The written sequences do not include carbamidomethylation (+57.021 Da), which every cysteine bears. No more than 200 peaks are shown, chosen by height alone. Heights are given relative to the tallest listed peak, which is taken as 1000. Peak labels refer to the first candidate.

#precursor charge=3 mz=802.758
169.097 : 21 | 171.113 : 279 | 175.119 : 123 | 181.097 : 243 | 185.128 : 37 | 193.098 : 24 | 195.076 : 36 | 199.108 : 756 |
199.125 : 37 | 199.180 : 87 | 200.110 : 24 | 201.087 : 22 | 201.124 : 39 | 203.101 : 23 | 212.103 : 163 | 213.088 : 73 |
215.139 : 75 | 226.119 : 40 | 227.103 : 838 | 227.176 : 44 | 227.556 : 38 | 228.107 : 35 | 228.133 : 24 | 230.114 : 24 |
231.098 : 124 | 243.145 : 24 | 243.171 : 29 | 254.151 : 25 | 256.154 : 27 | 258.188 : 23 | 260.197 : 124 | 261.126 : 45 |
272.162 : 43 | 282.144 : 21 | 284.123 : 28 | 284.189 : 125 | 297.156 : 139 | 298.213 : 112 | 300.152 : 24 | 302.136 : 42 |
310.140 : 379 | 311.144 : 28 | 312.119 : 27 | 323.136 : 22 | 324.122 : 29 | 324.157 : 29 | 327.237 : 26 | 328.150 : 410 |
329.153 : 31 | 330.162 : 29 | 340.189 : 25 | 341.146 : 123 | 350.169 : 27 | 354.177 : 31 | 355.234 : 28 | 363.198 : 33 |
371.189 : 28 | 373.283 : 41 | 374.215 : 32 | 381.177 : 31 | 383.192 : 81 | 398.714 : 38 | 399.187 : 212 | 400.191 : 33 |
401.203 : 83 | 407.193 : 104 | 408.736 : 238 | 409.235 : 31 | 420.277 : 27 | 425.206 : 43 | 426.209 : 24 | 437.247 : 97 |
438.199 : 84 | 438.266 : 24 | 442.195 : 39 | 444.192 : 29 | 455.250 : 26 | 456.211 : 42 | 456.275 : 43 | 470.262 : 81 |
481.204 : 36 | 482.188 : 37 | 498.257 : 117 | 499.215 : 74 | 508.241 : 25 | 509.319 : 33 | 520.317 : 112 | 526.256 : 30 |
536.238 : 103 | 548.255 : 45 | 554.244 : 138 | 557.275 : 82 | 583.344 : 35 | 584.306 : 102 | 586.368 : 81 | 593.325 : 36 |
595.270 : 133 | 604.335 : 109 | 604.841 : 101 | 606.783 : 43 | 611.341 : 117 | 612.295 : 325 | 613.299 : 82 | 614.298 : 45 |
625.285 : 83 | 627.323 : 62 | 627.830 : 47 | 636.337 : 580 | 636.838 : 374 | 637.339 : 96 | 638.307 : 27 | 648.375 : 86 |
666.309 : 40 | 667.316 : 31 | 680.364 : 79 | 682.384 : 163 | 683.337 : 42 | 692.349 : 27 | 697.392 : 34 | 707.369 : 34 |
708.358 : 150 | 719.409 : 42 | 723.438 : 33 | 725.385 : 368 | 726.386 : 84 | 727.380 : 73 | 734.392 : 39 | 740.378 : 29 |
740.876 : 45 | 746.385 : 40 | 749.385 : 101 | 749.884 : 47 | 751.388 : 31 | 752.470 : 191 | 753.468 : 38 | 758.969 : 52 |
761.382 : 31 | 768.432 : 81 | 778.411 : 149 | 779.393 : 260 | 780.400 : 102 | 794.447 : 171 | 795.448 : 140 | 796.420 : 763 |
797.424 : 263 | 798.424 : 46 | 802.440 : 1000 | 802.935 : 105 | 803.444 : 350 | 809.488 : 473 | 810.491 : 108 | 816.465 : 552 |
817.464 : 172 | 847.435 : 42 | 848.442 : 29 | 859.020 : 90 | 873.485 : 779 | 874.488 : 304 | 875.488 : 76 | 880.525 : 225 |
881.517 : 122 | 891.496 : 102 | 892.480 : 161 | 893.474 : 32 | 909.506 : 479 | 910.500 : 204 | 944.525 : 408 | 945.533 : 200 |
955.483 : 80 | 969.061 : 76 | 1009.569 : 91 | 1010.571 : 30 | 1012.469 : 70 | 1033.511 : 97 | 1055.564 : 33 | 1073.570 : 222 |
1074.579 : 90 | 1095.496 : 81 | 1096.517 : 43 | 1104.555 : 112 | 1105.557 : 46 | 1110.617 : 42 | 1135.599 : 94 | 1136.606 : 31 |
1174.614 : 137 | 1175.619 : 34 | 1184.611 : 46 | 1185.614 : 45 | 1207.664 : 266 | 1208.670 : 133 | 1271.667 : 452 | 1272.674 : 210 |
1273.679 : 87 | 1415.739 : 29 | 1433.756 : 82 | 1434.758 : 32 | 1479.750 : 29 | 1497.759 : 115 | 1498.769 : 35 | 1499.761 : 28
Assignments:
m/z 169.097: internal PA
m/z 171.113: internal GL
m/z 181.097: internal PT-H2O
m/z 185.128: internal LA
m/z 195.076: b2-NH3
m/z 199.108: internal PT
m/z 199.180: internal LL-CO
m/z 200.110: internal PT 13C
m/z 201.087: internal EA
m/z 203.101: internal ET-CO
m/z 212.103: b2
m/z 213.088: internal ET-H2O
m/z 226.119: internal AGP
m/z 227.103: internal PE
m/z 227.176: internal LL
m/z 228.107: internal PE 13C
m/z 231.098: internal ET
m/z 243.171: y2-NH3
m/z 254.151: internal TGL-H2O
m/z 260.197: y2
m/z 261.126: internal M[Oxidation]L
m/z 272.162: internal TGL
m/z 284.123: internal TEA-H2O
m/z 297.156: internal PAQ
m/z 298.213: internal LLA
m/z 302.136: internal TEA
m/z 310.140: internal PET-H2O
m/z 311.144: internal PET-H2O 13C
m/z 323.136: b3-H2O
m/z 324.122: b3-NH3
m/z 324.157: internal PEP
m/z 328.150: internal PET
m/z 329.153: internal PET 13C
m/z 340.189: internal LPE
m/z 341.146: b3
m/z 354.177: internal GPAQ
m/z 355.234: internal GLLA
m/z 373.283: y3
m/z 399.187: internal PTEA
m/z 400.191: internal PTEA 13C
m/z 401.203: internal ETGL
m/z 408.736: y7^2
m/z 409.235: y7^2 13C
m/z 425.206: internal PEPT
m/z 426.209: internal PEPT 13C
m/z 437.247: y8^2
m/z 442.195: b4
m/z 444.192: internal PAQM[Oxidation]
m/z 456.211: internal PTEAG
m/z 481.204: b5-H2O
m/z 482.188: b5-NH3
m/z 498.257: internal PETGL
m/z 499.215: b5
m/z 520.317: y4
m/z 554.244: internal PEPTE
m/z 557.275: internal PAQM[Oxidation]L
m/z 584.306: a6
m/z 595.270: b6-NH3
m/z 604.335: y12-CH4SO^2
m/z 604.841: y12-CH4SO^2 13C
m/z 611.341: internal PETGLL
m/z 612.295: b6
m/z 613.299: b6 13C
m/z 614.298: b6 13C2
m/z 625.285: internal PEPTEA
m/z 636.337: y12^2
m/z 636.838: y12^2 13C
m/z 637.339: y12^2 13C2
m/z 648.375: y5
m/z 692.349: y13-NH3^2
m/z 697.392: a7
m/z 707.369: b7-H2O
m/z 708.358: b7-NH3
m/z 719.409: y6
m/z 725.385: b7
m/z 726.386: b7 13C
m/z 740.378: y14-H2O^2
m/z 740.876: y14-NH3^2
m/z 749.385: y14^2
m/z 749.884: y14^2 13C
m/z 752.470: y7-CH4SO
m/z 753.468: y7-CH4SO 13C
m/z 778.411: b8-H2O
m/z 779.393: b8-NH3
m/z 780.400: b8-NH3 13C
m/z 796.420: b8
m/z 797.424: b8 13C
m/z 798.424: b8 13C2
m/z 809.488: y8-CH4SO
m/z 810.491: y8-CH4SO 13C
m/z 816.465: y7
m/z 817.464: y7 13C
m/z 873.485: y8
m/z 874.488: y8 13C
m/z 875.488: y8 13C2
m/z 880.525: y9-CH4SO
m/z 891.496: b9-H2O
m/z 892.480: b9-NH3
m/z 909.506: b9
m/z 944.525: y9
m/z 945.533: y9 13C
m/z 1009.569: y10-CH4SO
m/z 1010.571: y10-CH4SO 13C
m/z 1055.564: y10-H2O
m/z 1073.570: y10
m/z 1074.579: y10 13C
m/z 1110.617: y11-CH4SO
m/z 1135.599: b11
m/z 1136.606: b11 13C
m/z 1174.614: y11
m/z 1175.619: y11 13C
m/z 1207.664: y12-CH4SO
m/z 1208.670: y12-CH4SO 13C
m/z 1271.667: y12
m/z 1272.674: y12 13C
m/z 1273.679: y12 13C2
m/z 1433.756: y14-CH4SO
m/z 1434.758: y14-CH4SO 13C
m/z 1479.750: y14-H2O
m/z 1497.759: y14
m/z 1498.769: y14 13C
m/z 1499.761: y14 13C2
Shortlist:
1. NPETGLLALPEPTEAGPAQM[Oxidation]LIK, probability 0.99
Elemental formula: C106H176N26O35S; Calculated monoisotopic mass: 2405.2512 Da; Matched intensity: 75%; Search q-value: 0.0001; Organism: Myxococcus xanthus; Residues whose order the peaks leave open: N1-P2, P10-E11, I22-K23

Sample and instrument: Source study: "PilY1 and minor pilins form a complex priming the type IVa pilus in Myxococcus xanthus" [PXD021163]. Source species: Myxococcus xanthus DK 1622. Sample details: strain: DK1622 derivative. The protease used was trypsin. Acquired on Q Exactive.